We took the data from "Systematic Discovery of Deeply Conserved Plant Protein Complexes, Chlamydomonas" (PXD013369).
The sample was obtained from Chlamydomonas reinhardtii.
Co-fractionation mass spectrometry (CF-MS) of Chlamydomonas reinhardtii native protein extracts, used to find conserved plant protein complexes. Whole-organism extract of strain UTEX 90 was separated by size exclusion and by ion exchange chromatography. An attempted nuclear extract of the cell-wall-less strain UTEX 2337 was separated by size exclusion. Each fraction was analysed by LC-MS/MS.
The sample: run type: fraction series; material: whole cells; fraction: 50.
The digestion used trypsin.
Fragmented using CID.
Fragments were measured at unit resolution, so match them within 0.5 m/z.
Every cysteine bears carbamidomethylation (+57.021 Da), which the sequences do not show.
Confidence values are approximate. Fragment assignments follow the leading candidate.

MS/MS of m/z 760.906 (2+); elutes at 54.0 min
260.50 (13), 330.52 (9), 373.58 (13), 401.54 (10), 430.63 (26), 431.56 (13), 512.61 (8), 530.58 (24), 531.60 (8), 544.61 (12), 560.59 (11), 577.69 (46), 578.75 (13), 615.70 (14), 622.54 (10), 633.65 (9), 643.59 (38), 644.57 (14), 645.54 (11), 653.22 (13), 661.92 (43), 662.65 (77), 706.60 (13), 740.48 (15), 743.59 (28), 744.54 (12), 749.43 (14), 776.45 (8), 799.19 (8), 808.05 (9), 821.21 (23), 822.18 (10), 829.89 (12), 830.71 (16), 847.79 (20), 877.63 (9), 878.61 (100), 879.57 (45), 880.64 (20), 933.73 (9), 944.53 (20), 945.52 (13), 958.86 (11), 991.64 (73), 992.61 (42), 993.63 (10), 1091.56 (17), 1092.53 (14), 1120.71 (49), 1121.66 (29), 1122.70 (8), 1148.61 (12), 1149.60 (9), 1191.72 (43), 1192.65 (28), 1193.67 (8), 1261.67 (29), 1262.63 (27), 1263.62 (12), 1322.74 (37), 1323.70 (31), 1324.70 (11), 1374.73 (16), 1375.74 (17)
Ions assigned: 706.60 y6, 878.61 y8 +DG, 991.64 y9 +L, 1120.71 y10 +E, 1191.72 y11 +A, 1322.74 y12 +M, 661.92 y12(2+), 643.59 b6, 944.53 b9 +DGE, 1091.56 b10 +F, 1148.61 b11 +G, 1261.67 b12 +I, 1374.73 b13 +L, 740.48 b7-18, 644.57 b6 13C, 879.57 y8 13C, 945.52 b9 13C, 992.61 y9 13C, 1092.53 b10 13C, 1121.66 y10 13C, 1149.60 b11 13C, 1192.65 y11 13C, 1262.63 b12 13C, 1323.70 y12 13C, 1375.74 b13 13C
Top candidate: VVMAELDGEFGILK
Match confidence: 0.99
Molecular formula: C69H113N15O21S
Backbone bonds with an ion: 11 of 13
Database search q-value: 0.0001
Protein: Proton pump-interactor 1 (CHLRE_03g194350v5, A0A2K3DYI3)
Location: 228-241
Observed mass: 1519.797 Da
Residues whose order the peaks leave open: D7-G8